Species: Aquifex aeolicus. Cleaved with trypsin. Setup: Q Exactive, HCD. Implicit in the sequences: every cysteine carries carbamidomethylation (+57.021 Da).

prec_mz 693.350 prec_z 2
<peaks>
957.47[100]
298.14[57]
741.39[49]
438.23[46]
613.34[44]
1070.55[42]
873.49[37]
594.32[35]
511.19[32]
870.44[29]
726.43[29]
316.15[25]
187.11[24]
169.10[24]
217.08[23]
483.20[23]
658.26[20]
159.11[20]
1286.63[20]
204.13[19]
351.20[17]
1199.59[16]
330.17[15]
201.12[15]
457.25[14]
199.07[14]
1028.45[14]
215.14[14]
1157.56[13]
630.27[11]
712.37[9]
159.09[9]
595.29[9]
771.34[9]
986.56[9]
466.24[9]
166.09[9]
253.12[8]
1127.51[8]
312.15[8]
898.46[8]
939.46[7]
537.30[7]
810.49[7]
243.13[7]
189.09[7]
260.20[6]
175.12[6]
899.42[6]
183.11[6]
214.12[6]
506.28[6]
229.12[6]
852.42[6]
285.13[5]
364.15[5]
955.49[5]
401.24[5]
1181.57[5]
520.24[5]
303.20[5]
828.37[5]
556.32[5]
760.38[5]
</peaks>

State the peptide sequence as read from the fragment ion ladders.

For precursor m/z 693.350 and charge 2+: neutral mass 1384.685 Da.

For the y series, read from the C-terminus and start from water plus a proton (19.018):
y2 204.13: +185.11 = possibly G + K
y3 351.20: +147.07 = F
y4 438.23: +87.03 = S
y5 537.30: +99.07 = V
y6 594.32: +57.02 = G
y7 741.39: +147.07 = F
y8 870.44: +129.05 = E
y9 957.47: +87.03 = S
y10 1070.55: +113.08 = L/I
y11 1199.59: +129.04 = E
y12 1286.63: +87.04 = S
From the final y ion to the whole peptide (MH+): 99.06 = V

b ladder (N-terminus first), start = proton (1.007):
b2 187.11: +186.10 = possibly S + V
b3 316.15: +129.04 = E

These steps get as far as VSELSEFGVSF[gap 185.11], leaving the gaps open. L stands for leucine or isoleucine, which have the same mass.

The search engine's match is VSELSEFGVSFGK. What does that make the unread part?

185.11 = GK (calculated 185.116)
Whole peptide: calculated 1384.687 Da, measured 1384.685.

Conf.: 99%
Peak annotations:
m/z 159.11: a2
m/z 169.10: b2-H2O
m/z 183.11: int(LS-H2O)
m/z 187.11: b2
m/z 189.09: int(SE-CO)
m/z 199.07: int(SE-H2O)
m/z 201.12: int(LS)
m/z 204.13: y2
m/z 215.14: int(EL-CO)
m/z 217.08: int(SE)
m/z 243.13: int(EL)
m/z 298.14: b3-H2O
m/z 312.15: int(SEL-H2O)
m/z 316.15: b3
m/z 330.17: int(SEL)
m/z 351.20: y3
m/z 364.15: int(SEF)
m/z 438.23: y4
m/z 537.30: y5
m/z 594.32: y6
m/z 741.39: y7
m/z 852.42: y8-H2O
m/z 870.44: y8
m/z 939.46: y9-H2O
m/z 957.47: y9
m/z 1070.55: y10
m/z 1181.57: y11-H2O
m/z 1199.59: y11
m/z 1286.63: y12